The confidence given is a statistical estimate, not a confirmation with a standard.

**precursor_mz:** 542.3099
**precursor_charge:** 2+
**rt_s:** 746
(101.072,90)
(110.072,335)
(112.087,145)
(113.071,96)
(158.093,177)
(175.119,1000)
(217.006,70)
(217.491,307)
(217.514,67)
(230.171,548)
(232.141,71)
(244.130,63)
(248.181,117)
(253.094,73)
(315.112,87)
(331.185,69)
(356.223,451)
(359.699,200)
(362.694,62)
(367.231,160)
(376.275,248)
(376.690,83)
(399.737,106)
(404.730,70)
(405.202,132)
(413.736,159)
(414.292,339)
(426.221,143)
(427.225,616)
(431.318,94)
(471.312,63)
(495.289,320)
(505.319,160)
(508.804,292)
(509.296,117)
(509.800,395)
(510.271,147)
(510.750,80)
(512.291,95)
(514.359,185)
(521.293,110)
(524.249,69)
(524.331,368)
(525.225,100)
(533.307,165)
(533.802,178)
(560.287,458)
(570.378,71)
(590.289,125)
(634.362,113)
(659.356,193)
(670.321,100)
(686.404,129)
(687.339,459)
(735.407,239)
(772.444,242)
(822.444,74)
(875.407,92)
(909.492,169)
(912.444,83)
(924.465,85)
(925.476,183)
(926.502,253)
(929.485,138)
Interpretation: (tmt)-SQDVLHR - fair, 80%; something unlisted - speculative, 20%
Observed mass: 1082.605 Da
Assigned peaks:
- imm Q, 101.072
- imm H, 110.072
- imm R-NH3, 112.087
- y1-NH3, 158.093
- y1, 175.119
- intact tag, 230.171
- y4, 524.331
- precursor-H2O^2, 533.307
- precursor-NH3^2, 533.802
- b3, 560.287
- b4, 659.356
- b5, 772.444
- b6, 909.492

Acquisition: Biological source: Rattus norvegicus. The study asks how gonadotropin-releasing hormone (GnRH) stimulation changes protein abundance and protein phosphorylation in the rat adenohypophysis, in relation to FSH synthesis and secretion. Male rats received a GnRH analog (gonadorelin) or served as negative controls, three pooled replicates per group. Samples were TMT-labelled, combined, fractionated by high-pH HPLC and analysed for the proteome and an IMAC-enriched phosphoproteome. Sample details: material: adenohypophysis; multiplexed conditions: negative control and GnRH (gonadorelin) treated. Proteolytic enzyme: trypsin. Run on Q Exactive HF, fragmented with HCD.